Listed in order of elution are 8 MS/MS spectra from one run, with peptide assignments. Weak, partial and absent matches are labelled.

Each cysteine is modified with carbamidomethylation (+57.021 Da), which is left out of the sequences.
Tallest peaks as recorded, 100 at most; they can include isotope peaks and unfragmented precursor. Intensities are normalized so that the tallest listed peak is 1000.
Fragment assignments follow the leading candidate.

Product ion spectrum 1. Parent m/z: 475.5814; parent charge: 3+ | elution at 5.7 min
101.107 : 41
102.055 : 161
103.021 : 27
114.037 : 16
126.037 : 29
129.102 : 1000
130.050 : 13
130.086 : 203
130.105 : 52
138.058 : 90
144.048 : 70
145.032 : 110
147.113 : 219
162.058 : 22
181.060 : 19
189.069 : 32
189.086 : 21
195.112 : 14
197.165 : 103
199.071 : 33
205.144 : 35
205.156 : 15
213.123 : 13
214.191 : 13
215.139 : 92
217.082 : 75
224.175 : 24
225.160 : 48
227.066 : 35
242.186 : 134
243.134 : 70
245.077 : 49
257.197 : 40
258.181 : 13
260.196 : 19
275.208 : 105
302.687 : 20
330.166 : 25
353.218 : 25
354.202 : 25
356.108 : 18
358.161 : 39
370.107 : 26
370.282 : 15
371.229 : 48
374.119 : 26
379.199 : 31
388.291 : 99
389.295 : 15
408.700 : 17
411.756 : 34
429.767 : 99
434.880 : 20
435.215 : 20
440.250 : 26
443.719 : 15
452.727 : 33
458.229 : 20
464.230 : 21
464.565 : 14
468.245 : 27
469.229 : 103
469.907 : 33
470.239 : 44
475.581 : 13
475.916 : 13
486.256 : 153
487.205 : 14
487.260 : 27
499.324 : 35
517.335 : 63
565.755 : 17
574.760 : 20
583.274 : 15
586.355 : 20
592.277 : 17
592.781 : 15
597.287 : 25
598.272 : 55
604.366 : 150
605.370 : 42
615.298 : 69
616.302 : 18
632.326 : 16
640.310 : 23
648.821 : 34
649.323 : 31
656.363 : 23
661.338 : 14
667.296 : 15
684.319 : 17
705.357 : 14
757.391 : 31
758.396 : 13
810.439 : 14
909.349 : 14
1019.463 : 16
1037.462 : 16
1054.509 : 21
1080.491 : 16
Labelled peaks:
ion	m/z
a1	101.107
Imm-E	102.055
b2++	129.102
y1-NH3	130.086
y1	147.113
y2-H2O	242.186
b2	257.197
y2	260.196
b3	370.282
b6++	371.229
prec-NH3+++	469.907
prec-NH3+++ iso1	470.239
prec+++	475.581
prec+++ iso1	475.916
b4	499.324
b9-NH3++	574.760
b9++	583.274
y10++	648.821
y10++ iso1	649.323
b8-NH3	1019.463
Peptide candidates:
- KKLELELEELK with an iron(III) ion in place of three protons (+52.911 Da); the site is not settled (probable)
From protein: Myosin-14 (Myh14, Q6URW6) | Protein's organism: Mus musculus

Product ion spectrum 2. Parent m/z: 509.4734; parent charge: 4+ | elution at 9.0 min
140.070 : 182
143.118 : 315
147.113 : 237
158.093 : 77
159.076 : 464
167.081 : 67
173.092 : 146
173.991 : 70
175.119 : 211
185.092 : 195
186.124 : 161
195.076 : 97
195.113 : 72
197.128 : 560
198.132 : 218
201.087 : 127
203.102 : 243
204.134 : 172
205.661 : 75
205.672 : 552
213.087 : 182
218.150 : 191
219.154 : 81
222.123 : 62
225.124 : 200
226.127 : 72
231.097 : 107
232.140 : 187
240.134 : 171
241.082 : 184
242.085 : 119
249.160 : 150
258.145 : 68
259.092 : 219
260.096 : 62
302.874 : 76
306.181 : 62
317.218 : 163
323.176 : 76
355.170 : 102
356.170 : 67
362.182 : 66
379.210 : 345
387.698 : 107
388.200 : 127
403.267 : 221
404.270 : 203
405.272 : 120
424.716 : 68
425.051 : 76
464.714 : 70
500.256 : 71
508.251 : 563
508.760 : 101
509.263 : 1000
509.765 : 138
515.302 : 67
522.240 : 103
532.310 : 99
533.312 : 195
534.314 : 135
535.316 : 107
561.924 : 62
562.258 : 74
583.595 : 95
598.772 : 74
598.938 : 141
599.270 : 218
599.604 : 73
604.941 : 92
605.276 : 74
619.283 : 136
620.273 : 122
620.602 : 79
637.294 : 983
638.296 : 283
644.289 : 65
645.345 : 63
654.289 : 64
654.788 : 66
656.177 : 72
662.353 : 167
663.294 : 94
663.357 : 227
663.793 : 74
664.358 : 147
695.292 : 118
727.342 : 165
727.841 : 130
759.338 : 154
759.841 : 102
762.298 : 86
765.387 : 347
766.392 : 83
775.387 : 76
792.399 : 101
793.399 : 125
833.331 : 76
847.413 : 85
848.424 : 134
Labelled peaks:
ion	m/z
y1-NH3	158.093
b2	159.076
y1	175.119
y2	232.140
y3-NH3	362.182
y3	379.210
y7++	464.714
y5-H2O	619.283
y5-NH3	620.273
y5	637.294
y5 iso1	638.296
y11-CH4SO++	663.294
y11-CH4SO++ iso1	663.793
y11++	695.292
y12-CH4SO++	727.342
y12-CH4SO++ iso1	727.841
y12++	759.338
y12++ iso1	759.841
y6	765.387
y6 iso1	766.392
Peptide candidates:
- SAETEKEM(ox)ANM(diox)KEEFGR (probable)
From protein: Myosin-6 (Myh6, Q02566) | Protein's organism: Mus musculus

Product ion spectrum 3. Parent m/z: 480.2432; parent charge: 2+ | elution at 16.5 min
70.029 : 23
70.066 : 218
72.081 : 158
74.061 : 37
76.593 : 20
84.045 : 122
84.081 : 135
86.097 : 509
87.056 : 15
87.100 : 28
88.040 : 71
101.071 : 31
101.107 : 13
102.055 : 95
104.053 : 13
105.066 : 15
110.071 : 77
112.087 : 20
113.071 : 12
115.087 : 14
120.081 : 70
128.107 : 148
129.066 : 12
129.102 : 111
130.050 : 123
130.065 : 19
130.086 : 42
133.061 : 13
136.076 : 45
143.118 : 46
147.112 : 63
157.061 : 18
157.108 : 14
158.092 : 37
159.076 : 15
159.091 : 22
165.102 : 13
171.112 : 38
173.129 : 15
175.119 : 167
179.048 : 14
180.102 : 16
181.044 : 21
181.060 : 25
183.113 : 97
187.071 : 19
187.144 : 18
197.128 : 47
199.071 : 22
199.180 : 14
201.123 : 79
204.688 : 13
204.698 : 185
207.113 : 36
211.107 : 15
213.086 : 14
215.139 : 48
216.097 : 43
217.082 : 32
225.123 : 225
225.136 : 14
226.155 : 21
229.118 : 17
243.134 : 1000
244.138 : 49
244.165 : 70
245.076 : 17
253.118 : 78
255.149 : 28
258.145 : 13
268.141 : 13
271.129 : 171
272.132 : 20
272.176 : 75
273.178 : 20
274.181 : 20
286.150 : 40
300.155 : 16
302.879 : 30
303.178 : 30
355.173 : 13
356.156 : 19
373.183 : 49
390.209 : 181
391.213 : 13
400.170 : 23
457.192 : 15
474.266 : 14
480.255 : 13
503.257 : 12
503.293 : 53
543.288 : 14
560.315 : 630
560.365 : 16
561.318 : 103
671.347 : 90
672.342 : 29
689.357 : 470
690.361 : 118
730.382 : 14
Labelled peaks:
ion	m/z
Imm-E-H2O	84.045
Imm-L/I	86.097
Imm-L/I iso1	87.100
Imm-D	88.040
Imm-Q	101.071
Imm-E	102.055
Imm-R-NH3	112.087
a1	130.050
int. GL-CO	143.118
y1-H2O	157.108
y1-NH3	158.092
int. EG-CO	159.076
int. GL	171.112
int. LS-CO	173.129
y1	175.119
int. LS-H2O	183.113
int. EG	187.071
int. LS	201.123
int. SQ	216.097
a2	243.134
a2 iso1	244.138
b2-H2O	253.118
int. GLS	258.145
b2	271.129
b2 iso1	272.132
y2-NH3	286.150
int. LEG	300.155
y2	303.178
y3-NH3	373.183
y3	390.209
y3 iso1	391.213
b3	400.170
b4	457.192
y4	503.293
y5-NH3	543.288
y5	560.315
y5 iso1	561.318
y6-H2O	671.347
y6	689.357
y6 iso1	690.361
Peptide candidates:
- (ac)-DLEGLSQR (favoured)

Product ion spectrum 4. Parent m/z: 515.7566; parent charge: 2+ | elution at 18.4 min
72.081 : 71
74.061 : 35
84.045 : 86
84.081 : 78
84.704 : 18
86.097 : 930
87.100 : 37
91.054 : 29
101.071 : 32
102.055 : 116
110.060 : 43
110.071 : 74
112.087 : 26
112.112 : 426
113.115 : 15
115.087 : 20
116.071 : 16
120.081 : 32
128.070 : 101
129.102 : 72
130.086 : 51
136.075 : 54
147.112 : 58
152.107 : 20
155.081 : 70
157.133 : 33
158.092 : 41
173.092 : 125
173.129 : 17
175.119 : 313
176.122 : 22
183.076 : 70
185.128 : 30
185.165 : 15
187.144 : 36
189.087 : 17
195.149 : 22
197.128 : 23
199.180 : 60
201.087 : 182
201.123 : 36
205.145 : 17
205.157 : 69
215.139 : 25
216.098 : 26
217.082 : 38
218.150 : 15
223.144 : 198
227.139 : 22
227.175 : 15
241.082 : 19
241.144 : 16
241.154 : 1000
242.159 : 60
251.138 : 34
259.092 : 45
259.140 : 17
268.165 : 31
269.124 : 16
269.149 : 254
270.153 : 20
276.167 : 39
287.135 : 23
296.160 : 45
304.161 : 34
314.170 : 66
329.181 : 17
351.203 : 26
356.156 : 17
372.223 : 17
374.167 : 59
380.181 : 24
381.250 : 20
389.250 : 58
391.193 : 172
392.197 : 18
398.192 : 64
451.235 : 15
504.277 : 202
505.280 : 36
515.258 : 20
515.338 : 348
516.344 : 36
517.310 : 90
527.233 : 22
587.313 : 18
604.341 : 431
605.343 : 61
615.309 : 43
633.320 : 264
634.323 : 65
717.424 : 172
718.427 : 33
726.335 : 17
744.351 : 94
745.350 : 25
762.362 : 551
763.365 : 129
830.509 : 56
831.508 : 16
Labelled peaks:
ion	m/z
Imm-E-H2O	84.045
Imm-L/I	86.097
Imm-L/I iso1	87.100
Imm-E	102.055
Imm-R-NH3	112.087
a1	128.070
y1-NH3	158.092
int. IS-CO	173.129
y1	175.119
y1 iso1	176.122
int. SE-CO	189.087
int. IS	201.123
int. SE	217.082
int. EE-H2O	241.082
a2	241.154
a2 iso1	242.159
b2-H2O	251.138
int. EE	259.092
b2	269.149
b2 iso1	270.153
y2-NH3	287.135
y2	304.161
y3-NH3	374.167
b3-H2O	380.181
y3	391.193
y3 iso1	392.197
b3	398.192
y4	504.277
y4 iso1	505.280
b4	527.233
y5-H2O	615.309
y5	633.320
y5 iso1	634.323
y6-H2O	744.351
y6-H2O iso1	745.350
y6	762.362
y6 iso1	763.365
Peptide candidates:
- (+26)-ELEEISER (uncertain)
- (+26)-ELEELSER (uncertain)

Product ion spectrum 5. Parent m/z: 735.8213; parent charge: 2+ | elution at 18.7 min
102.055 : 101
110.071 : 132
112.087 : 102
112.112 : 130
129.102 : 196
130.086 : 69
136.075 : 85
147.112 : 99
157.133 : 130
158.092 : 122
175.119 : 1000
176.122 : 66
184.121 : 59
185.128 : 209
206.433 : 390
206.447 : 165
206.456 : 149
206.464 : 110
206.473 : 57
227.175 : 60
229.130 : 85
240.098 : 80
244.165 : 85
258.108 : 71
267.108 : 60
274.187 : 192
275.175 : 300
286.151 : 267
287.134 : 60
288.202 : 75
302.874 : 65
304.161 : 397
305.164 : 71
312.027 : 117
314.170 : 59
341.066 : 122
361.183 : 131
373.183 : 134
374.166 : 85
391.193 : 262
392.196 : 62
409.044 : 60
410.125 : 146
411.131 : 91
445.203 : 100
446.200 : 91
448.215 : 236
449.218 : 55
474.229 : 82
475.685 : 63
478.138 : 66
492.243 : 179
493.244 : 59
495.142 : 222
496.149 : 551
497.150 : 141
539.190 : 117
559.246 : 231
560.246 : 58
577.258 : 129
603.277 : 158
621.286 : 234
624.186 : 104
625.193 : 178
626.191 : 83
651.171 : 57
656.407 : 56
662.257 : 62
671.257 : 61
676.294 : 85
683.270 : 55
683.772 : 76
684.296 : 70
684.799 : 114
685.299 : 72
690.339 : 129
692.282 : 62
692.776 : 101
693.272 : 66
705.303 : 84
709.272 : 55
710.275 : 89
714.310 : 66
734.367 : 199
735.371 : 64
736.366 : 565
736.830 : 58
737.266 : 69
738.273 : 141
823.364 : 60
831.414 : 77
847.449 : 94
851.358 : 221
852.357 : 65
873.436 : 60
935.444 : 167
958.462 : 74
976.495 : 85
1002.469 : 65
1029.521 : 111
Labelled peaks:
ion	m/z
Imm-E	102.055
Imm-R-NH3	112.087
a2	157.133
y1-NH3	158.092
y1	175.119
y1 iso1	176.122
b2	185.128
y2-H2O	286.151
y2-NH3	287.134
y2	304.161
y2 iso1	305.164
y3-H2O	373.183
y3-NH3	374.166
y3	391.193
y3 iso1	392.196
y4-H2O	474.229
y4	492.243
y4 iso1	493.244
b4	495.142
y5-H2O	603.277
y5	621.286
b5	624.186
y7	847.449
y8	976.495
Peptide candidates:
- LAEQELIETSER, carrying an iron(III) ion in place of three protons (+52.911 Da) at an undetermined site (probable)

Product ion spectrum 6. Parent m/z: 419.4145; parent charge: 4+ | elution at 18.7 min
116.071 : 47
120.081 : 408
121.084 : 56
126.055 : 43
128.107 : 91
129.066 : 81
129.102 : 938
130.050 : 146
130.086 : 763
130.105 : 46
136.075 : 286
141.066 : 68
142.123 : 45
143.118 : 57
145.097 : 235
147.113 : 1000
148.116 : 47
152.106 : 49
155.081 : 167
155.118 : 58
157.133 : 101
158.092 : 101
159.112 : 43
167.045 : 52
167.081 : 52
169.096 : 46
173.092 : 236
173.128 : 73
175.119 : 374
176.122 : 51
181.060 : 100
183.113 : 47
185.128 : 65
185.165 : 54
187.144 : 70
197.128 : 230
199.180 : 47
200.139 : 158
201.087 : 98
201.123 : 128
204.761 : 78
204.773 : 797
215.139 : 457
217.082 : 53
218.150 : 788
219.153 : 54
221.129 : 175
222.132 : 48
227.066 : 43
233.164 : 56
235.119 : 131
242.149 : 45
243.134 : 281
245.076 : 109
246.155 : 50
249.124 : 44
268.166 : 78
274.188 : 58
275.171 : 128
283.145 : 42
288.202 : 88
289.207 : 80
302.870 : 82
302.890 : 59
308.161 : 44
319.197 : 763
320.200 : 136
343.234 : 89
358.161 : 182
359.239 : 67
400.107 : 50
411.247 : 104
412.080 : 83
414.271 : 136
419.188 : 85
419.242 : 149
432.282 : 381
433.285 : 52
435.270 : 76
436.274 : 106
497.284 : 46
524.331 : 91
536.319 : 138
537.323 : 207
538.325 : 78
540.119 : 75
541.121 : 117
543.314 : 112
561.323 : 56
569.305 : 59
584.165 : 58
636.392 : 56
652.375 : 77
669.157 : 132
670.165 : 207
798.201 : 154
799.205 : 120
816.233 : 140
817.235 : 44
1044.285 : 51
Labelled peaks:
ion	m/z
y1-H2O	129.102
y1-NH3	130.086
y1-H2O iso1	130.105
y1	147.113
y1 iso1	148.116
y2-H2O	200.139
y2-NH3	201.123
a2	215.139
y2	218.150
y2 iso1	219.153
b2	243.134
y3	319.197
y3 iso1	320.200
b3	358.161
y4-H2O	414.271
y4	432.282
y4 iso1	433.285
b4	540.119
y5-H2O	543.314
y5	561.323
b5	669.157
b6	798.201
b6 iso1	799.205
Peptide candidates:
- LEDEEEMNAELTAK + an iron(III) ion in place of three protons (+52.911 Da) (site open) (probable)

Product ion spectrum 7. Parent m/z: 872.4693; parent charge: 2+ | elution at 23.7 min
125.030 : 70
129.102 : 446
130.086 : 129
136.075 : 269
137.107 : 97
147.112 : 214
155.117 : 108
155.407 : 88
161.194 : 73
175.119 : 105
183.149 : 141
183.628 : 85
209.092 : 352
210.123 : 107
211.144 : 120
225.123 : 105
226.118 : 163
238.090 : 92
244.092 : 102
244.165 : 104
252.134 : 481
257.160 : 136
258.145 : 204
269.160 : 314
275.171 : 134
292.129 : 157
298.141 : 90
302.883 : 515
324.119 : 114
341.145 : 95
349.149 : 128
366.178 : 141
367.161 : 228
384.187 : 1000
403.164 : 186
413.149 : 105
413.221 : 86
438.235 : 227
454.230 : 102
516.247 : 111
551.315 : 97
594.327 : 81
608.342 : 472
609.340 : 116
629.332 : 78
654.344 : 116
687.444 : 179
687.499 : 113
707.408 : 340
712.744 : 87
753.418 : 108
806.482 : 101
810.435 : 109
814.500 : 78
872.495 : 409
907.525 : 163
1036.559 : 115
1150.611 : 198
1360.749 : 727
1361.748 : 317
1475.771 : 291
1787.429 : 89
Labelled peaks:
ion	m/z
y1-H2O	129.102
y1-NH3	130.086
Imm-Y	136.075
y1	147.112
int. PL-CO	183.149
int. PL	211.144
int. NE	244.092
b2-NH3	252.134
y2-H2O	257.160
y2-NH3	258.145
b2	269.160
y2	275.171
int. YQ	292.129
b3-H2O	366.178
b3-NH3	367.161
b3	384.187
y3	438.235
int. PLNE	454.230
y4	551.315
b5	594.327
y5	608.342
y5 iso1	609.340
int. PLNETV	654.344
y6	707.408
y7	806.482
y8	907.525
y9	1036.559
y10	1150.611
y12	1360.749
y12 iso1	1361.748
y13	1475.771
Peptide candidates:
- (+26)-NKDPLNETVVGLYQK (probable)

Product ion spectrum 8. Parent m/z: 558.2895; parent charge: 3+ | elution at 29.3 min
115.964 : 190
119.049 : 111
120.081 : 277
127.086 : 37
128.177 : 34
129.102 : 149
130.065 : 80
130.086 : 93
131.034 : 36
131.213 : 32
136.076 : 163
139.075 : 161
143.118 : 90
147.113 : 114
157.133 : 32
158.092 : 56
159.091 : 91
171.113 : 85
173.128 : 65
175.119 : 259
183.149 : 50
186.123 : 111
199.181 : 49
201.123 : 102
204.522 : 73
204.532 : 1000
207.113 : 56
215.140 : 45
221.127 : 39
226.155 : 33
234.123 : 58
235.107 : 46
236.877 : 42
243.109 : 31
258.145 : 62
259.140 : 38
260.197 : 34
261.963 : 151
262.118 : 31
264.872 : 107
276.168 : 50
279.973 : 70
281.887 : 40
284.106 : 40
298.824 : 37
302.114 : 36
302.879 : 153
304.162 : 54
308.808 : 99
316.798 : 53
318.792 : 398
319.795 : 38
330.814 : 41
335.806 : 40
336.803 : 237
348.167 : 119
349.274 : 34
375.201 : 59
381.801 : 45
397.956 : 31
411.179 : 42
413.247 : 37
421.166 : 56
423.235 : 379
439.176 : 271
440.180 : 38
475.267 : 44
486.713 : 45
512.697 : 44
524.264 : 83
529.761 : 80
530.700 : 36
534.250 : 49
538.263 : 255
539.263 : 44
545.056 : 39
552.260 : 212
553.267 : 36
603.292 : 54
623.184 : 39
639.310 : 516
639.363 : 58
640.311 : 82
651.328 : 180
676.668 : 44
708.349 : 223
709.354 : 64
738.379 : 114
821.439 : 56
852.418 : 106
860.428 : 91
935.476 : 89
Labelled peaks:
ion	m/z
Imm-F	120.081
y1-NH3	158.092
y1	175.119
y2-NH3	259.140
y2	276.168
b2-H2O	284.106
b2	302.114
a3	411.179
b3-H2O	421.166
y3	423.235
b3	439.176
b3 iso1	440.180
a4	524.264
b4-H2O	534.250
y4	538.263
y4 iso1	539.263
b4	552.260
b4 iso1	553.267
y5	639.310
y5 iso1	640.311
b5	651.328
b6	708.349
b6 iso1	709.354
y6	738.379
b7	821.439
y7	852.418
b8	935.476
Peptide candidates:
- (ac)-VCHLVGINVTDFTR (probable)
From protein: Myosin-11 (Myh11, O08638) | Protein's organism: Mus musculus

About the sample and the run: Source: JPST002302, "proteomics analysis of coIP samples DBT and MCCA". The biological source of the sample is Mus musculus. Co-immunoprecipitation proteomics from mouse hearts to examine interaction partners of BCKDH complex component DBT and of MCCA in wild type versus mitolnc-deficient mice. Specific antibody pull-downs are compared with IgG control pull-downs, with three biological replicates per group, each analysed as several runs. Sample details: genotype: wild type; treatment: IgG control pull-down. Digestion: trypsin. Measured on Q Exactive (HCD).